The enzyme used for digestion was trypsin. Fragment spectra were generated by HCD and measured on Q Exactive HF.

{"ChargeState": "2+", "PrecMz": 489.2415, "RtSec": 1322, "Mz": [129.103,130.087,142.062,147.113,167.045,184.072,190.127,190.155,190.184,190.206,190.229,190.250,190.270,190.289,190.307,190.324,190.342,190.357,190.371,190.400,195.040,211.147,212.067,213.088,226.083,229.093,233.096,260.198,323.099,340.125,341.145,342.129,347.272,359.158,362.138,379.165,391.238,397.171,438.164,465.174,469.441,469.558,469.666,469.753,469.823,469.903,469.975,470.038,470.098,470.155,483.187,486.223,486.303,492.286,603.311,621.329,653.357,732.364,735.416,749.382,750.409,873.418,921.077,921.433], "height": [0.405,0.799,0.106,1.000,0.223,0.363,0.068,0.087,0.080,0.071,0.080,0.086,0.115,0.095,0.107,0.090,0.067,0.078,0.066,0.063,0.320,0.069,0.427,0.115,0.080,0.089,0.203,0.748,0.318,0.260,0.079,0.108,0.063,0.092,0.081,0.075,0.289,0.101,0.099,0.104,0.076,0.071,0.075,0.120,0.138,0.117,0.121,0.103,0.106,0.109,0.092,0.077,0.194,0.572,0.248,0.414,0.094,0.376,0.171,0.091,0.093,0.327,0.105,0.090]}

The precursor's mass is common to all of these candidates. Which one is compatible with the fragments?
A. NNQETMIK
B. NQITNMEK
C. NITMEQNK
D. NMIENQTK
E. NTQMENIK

Best fit: A
Matches (b and y ions) = 7 for A, 1 for B, 1 for C, 1 for D and 2 for E.

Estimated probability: 99%
Assignments:
* 147.113 = y1
* 130.087 = y1-NH3
* 260.198 = y2
* 492.286 = y4
* 212.067 = b2-NH3
* 621.329 = y5
* 129.103 = y1-H2O
* 732.364 = y6-NH3
* 391.238 = y3
* 340.125 = b3-NH3
* 233.096 = internal TM
* 359.158 = internal QET
* 749.382 = y6
* 229.093 = b2
* 362.138 = internal ETM
* 341.145 = internal QET-H2O